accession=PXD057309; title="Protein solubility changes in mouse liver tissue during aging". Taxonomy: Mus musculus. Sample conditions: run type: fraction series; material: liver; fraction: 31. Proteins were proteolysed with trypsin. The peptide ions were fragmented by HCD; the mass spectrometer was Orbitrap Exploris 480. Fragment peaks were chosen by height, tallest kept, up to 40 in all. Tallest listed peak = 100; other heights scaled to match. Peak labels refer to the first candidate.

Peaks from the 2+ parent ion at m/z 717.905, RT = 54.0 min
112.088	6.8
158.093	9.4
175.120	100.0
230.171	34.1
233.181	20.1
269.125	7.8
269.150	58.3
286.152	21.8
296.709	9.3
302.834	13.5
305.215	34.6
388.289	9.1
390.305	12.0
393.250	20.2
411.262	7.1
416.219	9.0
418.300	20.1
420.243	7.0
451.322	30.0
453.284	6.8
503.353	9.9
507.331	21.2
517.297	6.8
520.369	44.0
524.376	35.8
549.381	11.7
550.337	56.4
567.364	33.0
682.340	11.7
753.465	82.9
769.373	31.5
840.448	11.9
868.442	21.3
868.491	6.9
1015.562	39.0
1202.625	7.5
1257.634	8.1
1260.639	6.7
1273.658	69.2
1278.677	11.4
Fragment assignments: y1 +R 175.12; y5 567.36; y7 +SV 753.47; y8 +D 868.49; y9 +F 1015.56; b1 +(+304.21)-D 420.24; b3 +FD 682.34; b4 +S 769.37; b5 +V 868.44; y1-NH3 158.09; y4-NH3 453.28; y5-NH3 550.34; a5 840.45; int. VPPV 393.25; immonium R-NH3 112.09; tag ion 305.22
Plausible peptides:
1) (+304.21)-DFDSVPPVVR - 0.85
Formula: C59[13C]7H104N14[15N]2O19 | Theoretical neutral mass: 1433.7839 Da | Share of listed intensity explained: 50% | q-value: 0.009 | Protein match: Complement C3 (C3, P01027) | Location: 1245-1254 | Measured neutral mass: 1433.795 Da | Stretches of unproven order: P6-V9